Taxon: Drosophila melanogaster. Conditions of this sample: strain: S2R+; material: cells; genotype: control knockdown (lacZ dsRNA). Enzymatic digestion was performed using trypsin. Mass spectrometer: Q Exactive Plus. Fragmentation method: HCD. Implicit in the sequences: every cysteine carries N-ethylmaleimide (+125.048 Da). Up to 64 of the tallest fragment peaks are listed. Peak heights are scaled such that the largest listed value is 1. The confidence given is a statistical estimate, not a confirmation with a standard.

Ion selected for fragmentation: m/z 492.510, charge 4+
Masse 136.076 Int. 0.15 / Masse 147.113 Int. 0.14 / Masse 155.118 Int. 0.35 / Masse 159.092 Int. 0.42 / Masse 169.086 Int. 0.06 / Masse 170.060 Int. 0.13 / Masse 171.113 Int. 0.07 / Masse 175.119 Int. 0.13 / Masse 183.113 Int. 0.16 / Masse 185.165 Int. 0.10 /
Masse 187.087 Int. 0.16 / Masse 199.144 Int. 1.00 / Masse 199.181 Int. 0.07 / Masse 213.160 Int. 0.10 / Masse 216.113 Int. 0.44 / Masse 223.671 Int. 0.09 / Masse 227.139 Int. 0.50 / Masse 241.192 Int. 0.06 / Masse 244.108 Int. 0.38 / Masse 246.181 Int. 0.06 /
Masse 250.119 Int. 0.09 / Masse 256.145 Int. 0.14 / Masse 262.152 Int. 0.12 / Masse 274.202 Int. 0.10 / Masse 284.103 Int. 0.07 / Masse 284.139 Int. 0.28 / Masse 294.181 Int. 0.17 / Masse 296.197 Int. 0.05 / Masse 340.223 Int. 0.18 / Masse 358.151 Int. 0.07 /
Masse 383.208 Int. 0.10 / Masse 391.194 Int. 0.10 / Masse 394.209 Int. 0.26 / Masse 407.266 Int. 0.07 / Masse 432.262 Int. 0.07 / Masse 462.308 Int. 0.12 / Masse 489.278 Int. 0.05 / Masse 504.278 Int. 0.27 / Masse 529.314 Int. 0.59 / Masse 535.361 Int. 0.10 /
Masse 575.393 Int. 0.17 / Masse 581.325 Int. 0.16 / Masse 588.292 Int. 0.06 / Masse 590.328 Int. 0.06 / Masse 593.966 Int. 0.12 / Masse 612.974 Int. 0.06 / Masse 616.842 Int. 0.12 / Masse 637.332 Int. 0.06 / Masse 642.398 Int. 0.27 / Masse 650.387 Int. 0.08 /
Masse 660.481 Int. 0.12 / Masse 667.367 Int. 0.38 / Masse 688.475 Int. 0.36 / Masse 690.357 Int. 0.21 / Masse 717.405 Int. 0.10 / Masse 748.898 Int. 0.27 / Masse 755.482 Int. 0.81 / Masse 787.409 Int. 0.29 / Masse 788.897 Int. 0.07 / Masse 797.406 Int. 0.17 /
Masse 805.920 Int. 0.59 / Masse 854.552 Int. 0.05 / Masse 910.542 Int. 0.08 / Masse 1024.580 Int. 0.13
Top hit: IGWNYTAHNFLDKLFK
Estimated confidence: 99%
Mods: none; Theoretical neutral mass: 1966.0101 Da; Cleavages seen: 13 of 15; Protein: Protein telomere ends associated (tea, E1JH25); Protein's organism: Drosophila melanogaster; Observed mass: 1966.011 Da; Order taken from the database: I1-G2, F10-L11
Assigned peaks: 805.920: y13++ | 159.092: imm. W | 667.367: y11++ | 504.278: y8-NH3++ | 748.898: y12++ | 294.181: y2 | 797.406: y13-NH3++ | 581.325: y9++ | 136.076: imm. Y | 147.113: y1 | 1024.580: y8 | 616.842: y10++ | 535.361: y4 | 650.387: y5 | 910.542: y7 | 358.151: GWN internal | 171.113: b2 | 407.266: y3